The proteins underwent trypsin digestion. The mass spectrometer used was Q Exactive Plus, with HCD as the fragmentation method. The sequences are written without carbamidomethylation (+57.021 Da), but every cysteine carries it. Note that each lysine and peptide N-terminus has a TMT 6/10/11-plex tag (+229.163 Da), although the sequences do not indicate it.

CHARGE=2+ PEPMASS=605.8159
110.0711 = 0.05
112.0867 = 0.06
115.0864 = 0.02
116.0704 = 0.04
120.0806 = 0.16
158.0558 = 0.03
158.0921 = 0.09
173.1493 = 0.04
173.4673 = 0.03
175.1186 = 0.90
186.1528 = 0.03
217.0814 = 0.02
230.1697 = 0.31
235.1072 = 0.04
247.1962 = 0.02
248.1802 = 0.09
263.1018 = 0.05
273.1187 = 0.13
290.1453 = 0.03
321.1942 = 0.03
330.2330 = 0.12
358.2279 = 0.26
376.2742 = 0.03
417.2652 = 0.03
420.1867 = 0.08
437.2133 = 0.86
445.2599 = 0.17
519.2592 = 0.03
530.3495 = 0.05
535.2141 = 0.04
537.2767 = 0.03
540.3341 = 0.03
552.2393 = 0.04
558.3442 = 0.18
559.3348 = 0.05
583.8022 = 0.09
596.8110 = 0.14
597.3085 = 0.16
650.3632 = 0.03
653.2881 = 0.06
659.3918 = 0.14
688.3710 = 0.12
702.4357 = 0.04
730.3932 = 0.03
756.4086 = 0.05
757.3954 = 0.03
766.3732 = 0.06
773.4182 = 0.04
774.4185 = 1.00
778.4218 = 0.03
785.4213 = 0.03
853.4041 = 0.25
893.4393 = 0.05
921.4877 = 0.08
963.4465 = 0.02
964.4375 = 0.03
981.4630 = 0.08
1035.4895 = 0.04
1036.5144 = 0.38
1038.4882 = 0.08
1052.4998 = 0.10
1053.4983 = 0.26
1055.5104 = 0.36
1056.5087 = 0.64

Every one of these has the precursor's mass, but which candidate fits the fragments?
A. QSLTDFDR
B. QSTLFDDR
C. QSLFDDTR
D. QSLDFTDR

A, that is, QSLTDFDR. b and y ion matches: 14 for A, 10 for B, 8 for C and 10 for D.

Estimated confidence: 0.99
Annotation:
- y1, 175.1186
- y2, 290.1453
- y3, 437.2133
- y4, 552.2393
- y5, 653.2881
- y6, 766.3732
- y7, 853.4041
- b1, 358.2279
- b2, 445.2599
- b3, 558.3442
- b4, 659.3918
- b5, 774.4185
- b6, 921.4877
- b7, 1036.5144
- y1-NH3, 158.0921
- y2-NH3, 273.1187
- y3-NH3, 420.1867
- y4-NH3, 535.2141
- b3-H2O, 540.3341
- b5-H2O, 756.4086
- b5-NH3, 757.3954
- a1, 330.2330
- a2, 417.2652
- a3, 530.3495
- p-H2O++, 596.8110
- p-NH3++, 597.3085
- internal TD, 217.0814
- internal DF-CO, 235.1072
- internal DF, 263.1018
- imm R-NH3, 112.0867
- imm F, 120.0806
- whole tag, 230.1697